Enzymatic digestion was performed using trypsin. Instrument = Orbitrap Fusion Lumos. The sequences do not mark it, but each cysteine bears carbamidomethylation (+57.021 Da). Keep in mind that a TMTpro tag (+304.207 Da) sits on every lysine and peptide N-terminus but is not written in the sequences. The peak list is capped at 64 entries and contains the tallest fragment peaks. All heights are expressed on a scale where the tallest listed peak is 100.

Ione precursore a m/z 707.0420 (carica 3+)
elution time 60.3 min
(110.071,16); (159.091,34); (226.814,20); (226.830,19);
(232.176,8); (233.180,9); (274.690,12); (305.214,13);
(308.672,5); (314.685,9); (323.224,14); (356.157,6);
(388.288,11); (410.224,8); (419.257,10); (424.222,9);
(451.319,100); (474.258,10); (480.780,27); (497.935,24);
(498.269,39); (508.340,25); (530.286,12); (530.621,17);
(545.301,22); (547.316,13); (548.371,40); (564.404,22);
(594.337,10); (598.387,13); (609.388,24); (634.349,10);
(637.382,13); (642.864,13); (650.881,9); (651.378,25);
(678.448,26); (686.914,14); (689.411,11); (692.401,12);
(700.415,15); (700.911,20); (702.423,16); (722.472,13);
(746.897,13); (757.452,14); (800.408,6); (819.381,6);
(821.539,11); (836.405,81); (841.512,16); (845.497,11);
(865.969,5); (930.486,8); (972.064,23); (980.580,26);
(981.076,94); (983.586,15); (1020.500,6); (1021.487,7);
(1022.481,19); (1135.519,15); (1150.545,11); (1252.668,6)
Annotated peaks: 451.319: y1+ +K; 564.404: y2+ +I; 678.448: y3+ +N; 841.512: y4+ +Y; 419.257: b1+ +N; 547.316: b2+ +Q; 634.349: b3+ +S; 836.405: b5+ +SD; 1022.481: b6+ +W; 1150.545: b7+ +Q; 530.286: b2-NH3+; 819.381: b5-NH3+; 159.091: imm W; 305.214: whole tag
Top hit: NQSSDWQQYNIK
Assignment confidence: 0.99
Modified residues: only the fixed ones
Intensity explained: 31%
Backbone bonds with an ion: 10 of 11
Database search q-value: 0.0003
Measured neutral mass: 2118.104 Da